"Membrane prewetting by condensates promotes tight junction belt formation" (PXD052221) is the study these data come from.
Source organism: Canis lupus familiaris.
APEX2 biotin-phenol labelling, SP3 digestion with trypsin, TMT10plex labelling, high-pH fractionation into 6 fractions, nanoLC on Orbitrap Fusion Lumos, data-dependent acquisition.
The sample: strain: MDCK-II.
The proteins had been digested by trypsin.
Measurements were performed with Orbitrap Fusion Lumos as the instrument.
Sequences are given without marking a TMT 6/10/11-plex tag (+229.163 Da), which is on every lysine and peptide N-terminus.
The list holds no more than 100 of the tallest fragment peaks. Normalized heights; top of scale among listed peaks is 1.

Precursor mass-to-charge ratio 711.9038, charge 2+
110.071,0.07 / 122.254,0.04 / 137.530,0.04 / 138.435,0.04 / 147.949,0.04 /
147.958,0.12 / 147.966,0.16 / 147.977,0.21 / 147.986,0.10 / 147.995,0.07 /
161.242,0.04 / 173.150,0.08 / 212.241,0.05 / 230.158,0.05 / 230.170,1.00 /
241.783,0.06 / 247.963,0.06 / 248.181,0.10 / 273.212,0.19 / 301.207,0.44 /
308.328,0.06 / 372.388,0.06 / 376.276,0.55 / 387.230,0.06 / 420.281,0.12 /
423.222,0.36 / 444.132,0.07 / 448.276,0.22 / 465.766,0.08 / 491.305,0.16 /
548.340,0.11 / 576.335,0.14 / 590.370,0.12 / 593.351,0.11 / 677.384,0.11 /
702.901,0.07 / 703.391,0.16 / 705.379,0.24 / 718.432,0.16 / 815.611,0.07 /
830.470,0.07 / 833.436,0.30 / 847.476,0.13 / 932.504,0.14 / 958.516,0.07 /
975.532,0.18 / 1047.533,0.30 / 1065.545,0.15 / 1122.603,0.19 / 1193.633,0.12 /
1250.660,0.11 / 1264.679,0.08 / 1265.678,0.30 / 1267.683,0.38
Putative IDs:
1. AFQEQVDK | 99%
Modifications: only the fixed ones | Formula: C58[13C]8H105N13[15N]2O19 | Calculated monoisotopic mass: 1421.7920 Da | Error: +0.7 ppm | Bonds covered: 7 of 7 | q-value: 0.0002 | Observed mass: 1421.793 Da | Order not shown by the fragments: none
Peak annotations: 230.170 cleaved tag, 273.212 a1, 301.207 b1, 376.276 y1, 420.281 a2, 448.276 b2, 491.305 y2, 548.340 a3, 576.335 b3, 590.370 y3, 677.384 a4, 702.901 precursor-H2O(2+), 703.391 precursor-NH3(2+), 705.379 b4, 718.432 y4, 833.436 b5, 847.476 y5, 932.504 b6, 975.532 y6, 1047.533 b7, 1122.603 y7